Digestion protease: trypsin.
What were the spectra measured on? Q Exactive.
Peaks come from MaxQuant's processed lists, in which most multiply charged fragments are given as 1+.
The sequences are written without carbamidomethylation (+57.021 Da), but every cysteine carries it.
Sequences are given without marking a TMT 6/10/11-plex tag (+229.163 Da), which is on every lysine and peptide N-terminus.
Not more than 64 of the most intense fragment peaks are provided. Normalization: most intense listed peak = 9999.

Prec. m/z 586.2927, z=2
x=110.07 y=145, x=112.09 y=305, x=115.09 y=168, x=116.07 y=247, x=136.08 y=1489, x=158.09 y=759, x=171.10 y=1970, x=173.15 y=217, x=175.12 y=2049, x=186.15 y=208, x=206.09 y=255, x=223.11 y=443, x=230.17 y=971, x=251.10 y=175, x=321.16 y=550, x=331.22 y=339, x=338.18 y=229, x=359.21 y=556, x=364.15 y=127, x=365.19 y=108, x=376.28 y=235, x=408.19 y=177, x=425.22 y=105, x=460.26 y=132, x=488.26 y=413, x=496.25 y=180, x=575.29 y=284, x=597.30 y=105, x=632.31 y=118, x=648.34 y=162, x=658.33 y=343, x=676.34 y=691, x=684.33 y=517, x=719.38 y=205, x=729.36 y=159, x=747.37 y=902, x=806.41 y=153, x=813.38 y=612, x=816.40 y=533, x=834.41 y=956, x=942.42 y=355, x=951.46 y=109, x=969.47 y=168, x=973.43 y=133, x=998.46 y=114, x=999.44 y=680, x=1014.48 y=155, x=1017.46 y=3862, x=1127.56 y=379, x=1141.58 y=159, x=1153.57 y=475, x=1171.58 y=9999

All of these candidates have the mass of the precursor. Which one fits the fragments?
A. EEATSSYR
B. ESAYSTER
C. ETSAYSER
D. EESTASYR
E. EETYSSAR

EESTASYR, option D. How many b and y ions does each candidate match? 9 for A, 3 for B, 4 for C, 13 for D and 5 for E.

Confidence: near certain, 99%
Interpreted peaks:
175.12	y1
338.18	y2
425.22	y3
496.25	y4
597.30	y5
684.33	y6
813.38	y7
359.21	b1
488.26	b2
575.29	b3
676.34	b4
747.37	b5
834.41	b6
158.09	y1-NH3
321.16	y2-NH3
408.19	y3-NH3
658.33	b4-H2O
729.36	b5-H2O
816.40	b6-H2O
331.22	a1
460.26	a2
648.34	a4
719.38	a5
806.41	a6
1171.58	prec
112.09	immonium R-NH3
136.08	immonium Y
230.17	cleaved tag